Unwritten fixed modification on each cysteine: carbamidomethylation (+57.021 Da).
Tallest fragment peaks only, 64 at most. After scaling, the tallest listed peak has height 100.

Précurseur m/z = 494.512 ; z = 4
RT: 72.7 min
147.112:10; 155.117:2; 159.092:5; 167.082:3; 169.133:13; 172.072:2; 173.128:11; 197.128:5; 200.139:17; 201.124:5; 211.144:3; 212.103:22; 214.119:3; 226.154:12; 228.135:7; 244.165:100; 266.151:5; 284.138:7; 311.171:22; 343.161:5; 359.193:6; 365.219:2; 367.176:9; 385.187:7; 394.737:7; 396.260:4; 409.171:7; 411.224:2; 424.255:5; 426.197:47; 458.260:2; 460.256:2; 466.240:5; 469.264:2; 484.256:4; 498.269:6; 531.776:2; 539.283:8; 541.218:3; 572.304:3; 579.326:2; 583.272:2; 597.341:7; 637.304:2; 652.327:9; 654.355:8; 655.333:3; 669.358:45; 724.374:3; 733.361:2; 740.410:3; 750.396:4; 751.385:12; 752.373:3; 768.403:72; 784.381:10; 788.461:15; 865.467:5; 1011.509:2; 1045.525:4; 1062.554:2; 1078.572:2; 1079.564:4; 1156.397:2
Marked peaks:
147.112  y1
159.092  imm(W)
169.133  internal PV-CO
172.072  internal GN
173.128  internal TV-CO
197.128  internal PV
200.139  internal NI-CO
201.124  internal TV
211.144  b2
212.103  internal NP
214.119  internal VN
226.154  y2-H2O
228.135  internal NI
244.165  y2
284.138  internal PW
311.171  internal NPV
343.161  internal NID
359.193  y3
367.176  internal PWT-H2O
385.187  internal PWT
424.255  internal PVNI
426.197  internal DPNV
458.260  y4
466.240  y17^4
484.256  internal PWTV
498.269  b4
539.283  internal PVNID
572.304  y5
579.326  b5-H2O
597.341  b5
652.327  y6-NH3
654.355  b6
669.358  y6
740.410  a7
750.396  b7-H2O
751.385  b7-NH3
768.403  b7
784.381  y7
865.467  b8
1011.509  y9
1078.572  b10
Sequence: IPWTVGNPVNIDPNVDPK (confidence 0.99)
Chemical formula: C90H139N23O27
Calculated monoisotopic mass: 1974.0211 Da
Share of listed intensity explained: 87%
Protein: Multicopper oxidase (SMACR_03042, A0A8S8ZTW7)
Organism: Sordaria macrospora

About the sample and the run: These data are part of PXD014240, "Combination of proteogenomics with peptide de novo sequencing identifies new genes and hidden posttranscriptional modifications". The sample analysed here came from Sordaria macrospora. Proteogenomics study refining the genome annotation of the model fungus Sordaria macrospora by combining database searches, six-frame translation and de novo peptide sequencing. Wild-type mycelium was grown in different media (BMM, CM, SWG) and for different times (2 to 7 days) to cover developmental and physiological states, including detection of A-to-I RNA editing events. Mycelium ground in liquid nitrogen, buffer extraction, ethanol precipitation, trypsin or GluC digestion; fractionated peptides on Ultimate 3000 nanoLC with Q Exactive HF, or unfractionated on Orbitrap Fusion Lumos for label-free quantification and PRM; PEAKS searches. Digestion of the proteins employed trypsin.